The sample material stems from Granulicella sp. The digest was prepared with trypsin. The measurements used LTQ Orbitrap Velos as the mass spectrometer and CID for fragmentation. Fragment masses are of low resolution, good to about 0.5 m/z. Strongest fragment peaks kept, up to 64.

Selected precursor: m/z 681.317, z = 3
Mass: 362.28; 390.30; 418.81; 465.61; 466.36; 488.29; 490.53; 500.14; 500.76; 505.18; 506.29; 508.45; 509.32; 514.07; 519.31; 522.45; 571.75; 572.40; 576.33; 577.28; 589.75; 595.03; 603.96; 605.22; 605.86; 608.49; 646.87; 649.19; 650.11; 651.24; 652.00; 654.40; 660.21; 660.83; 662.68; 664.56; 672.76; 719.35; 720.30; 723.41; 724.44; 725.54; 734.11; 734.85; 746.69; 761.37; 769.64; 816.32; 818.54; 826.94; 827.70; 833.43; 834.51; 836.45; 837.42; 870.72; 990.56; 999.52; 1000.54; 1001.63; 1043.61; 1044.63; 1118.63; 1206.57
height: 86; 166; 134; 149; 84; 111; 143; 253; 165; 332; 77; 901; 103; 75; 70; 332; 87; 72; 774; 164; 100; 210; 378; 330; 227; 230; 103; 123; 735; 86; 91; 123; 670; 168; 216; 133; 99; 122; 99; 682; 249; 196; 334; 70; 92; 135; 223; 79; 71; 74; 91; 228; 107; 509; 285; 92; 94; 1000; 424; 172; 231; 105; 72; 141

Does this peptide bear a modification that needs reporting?
Yes. To report: oxidation on M7 and oxidation on M13.

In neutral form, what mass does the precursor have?
2040.929 Da, i.e. (m/z − 1.00728) × 3.

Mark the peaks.
362.28: y7++, 390.30: y4+, 418.81: y8++, 465.61: b9++, 488.29: y5-NH3+, 500.14: y9++, 505.18: y5+, 506.29: y5+ 13C, 522.45: b10++, 572.40: b6+, 576.33: y6+, 577.28: y6+ 13C, 595.03: b11-H2O++, 603.96: b11++, 605.22: y11++, 660.21: b12++, 662.68: y12++, 719.35: b7+, 723.41: y7+, 724.44: y7+ 13C, 734.11: b13++, 769.64: b14++, 816.32: b8-NH3+, 826.94: b15++, 833.43: b8+, 834.51: b8+ 13C, 836.45: y8+, 837.42: y8+ 13C, 870.72: b16++, 999.52: y9+, 1000.54: y9+ 13C, 1043.61: b10+, 1044.63: b10+ 13C, 1206.57: b11+

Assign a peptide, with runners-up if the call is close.
ADKEGAM(ox)NPIYIM(ox)ADSGAR 99%